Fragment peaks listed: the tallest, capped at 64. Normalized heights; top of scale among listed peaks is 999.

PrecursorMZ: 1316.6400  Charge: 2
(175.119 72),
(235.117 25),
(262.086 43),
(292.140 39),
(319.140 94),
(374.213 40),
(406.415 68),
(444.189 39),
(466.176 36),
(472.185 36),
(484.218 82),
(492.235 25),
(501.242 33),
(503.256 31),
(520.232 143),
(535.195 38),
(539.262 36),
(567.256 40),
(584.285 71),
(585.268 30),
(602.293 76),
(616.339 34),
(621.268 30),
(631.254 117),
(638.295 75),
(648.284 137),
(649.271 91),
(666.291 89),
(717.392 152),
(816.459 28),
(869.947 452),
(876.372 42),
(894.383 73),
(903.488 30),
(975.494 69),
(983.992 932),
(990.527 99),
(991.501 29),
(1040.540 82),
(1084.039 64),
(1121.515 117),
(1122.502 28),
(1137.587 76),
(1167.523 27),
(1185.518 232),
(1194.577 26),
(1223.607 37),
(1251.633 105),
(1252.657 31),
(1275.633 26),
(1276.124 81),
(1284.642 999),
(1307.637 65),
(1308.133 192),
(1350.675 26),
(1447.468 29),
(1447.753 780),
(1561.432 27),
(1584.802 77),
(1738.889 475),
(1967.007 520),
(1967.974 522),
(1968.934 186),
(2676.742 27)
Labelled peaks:
175.119  y1
374.213  y3
503.256  y4
616.339  y5
717.392  y6
816.459  y7
903.488  y8
990.527  y9
1137.587  y10
1251.633  y11
1447.753  y13
1584.802  y14
1738.889  y16
869.947  y16^2
983.992  y18^2
1040.540  y19^2
1084.039  y20^2
319.140  b3
466.176  b4
666.291  b6
894.383  b8
1185.518  b11
535.195  b5-H2O
602.293  b6-CH4SO
648.284  b6-H2O
649.271  b6-NH3
876.372  b8-H2O
1121.515  b21-NH3^2
638.295  a6
1284.642  p-CH4SO^2
1307.637  p-H2O^2
1308.133  p-NH3^2
235.117  int. HP
262.086  int. NM[Oxidation]
292.140  int. PGH
520.232  int. PMPGH
Ranked matches:
* GFNM[Oxidation]SIPMPGHPVNFSSVTLEQAR | confident
Modified residues: oxidation on M4; Molecular formula: C115H178N32O35S2; Calculated mass: 2631.2574 Da; Matched intensity: 73%; From protein: Ubiquitin-like modifier-activating enzyme ATG7 (ATG7, O95352); Residues: 432-455; Organism: Homo sapiens; Measured neutral mass: 2631.265 Da

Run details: The analysed material came from Homo sapiens. enzyme=trypsin. Fragmentation used: HCD.